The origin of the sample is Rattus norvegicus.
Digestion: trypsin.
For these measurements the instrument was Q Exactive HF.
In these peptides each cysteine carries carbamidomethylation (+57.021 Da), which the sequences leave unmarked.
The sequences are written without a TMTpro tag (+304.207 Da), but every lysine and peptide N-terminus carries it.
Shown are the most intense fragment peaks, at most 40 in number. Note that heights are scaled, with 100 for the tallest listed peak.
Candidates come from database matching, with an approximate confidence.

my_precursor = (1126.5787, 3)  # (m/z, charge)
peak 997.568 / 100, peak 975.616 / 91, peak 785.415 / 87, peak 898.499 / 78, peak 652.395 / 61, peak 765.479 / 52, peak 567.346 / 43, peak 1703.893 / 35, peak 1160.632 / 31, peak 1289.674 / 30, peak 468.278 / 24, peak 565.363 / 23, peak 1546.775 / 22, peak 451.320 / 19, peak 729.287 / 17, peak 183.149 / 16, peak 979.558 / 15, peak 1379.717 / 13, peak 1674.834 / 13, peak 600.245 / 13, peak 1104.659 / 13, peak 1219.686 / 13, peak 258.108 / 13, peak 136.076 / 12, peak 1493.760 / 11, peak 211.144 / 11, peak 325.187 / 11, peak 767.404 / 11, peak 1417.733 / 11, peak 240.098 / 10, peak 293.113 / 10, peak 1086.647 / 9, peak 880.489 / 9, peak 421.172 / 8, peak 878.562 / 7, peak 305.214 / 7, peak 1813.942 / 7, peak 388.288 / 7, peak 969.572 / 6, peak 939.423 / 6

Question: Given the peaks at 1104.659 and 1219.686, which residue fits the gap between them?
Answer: Measured gap 115.027 versus residue mass 115.027: a match to aspartate (D).

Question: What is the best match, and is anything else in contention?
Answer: YVW(+31.99)LVYEQEQPLNCDEPILSNK
Confidence in the match: strong, 90%

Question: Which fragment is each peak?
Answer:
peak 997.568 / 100 b5, peak 975.616 / 91 y6, peak 785.415 / 87 b3, peak 898.499 / 78 b4, peak 652.395 / 61 y3, peak 765.479 / 52 y4, peak 567.346 / 43 b2, peak 1703.893 / 35 y12, peak 1160.632 / 31 b6, peak 1289.674 / 30 b7, peak 468.278 / 24 b1, peak 565.363 / 23 y2, peak 1546.775 / 22 b9, peak 451.320 / 19 y1, peak 729.287 / 17 internal-PLNCDE, peak 183.149 / 16 internal-PL-CO, peak 979.558 / 15 b5-H2O, peak 1379.717 / 13 y9, peak 1674.834 / 13 b10, peak 600.245 / 13 internal-PLNCD, peak 1104.659 / 13 y7, peak 1219.686 / 13 y8, peak 258.108 / 13 internal-EQ, peak 136.076 / 12 Y immonium, peak 1493.760 / 11 y10, peak 211.144 / 11 internal-PL, peak 325.187 / 11 internal-PLN, peak 767.404 / 11 b3-H2O, peak 1417.733 / 11 b8, peak 240.098 / 10 internal-EQ-H2O, peak 293.113 / 10 internal-YE, peak 1086.647 / 9 y7-H2O, peak 880.489 / 9 b4-H2O, peak 421.172 / 8 internal-YEQ, peak 878.562 / 7 y5, peak 305.214 / 7 cleaved tag, peak 1813.942 / 7 y13-H2O, peak 388.288 / 7 ?, peak 969.572 / 6 a5, peak 939.423 / 6 ?

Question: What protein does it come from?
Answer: Phosphatidylethanolamine-binding protein 1 (Pebp1, P31044), residues 120 to 141.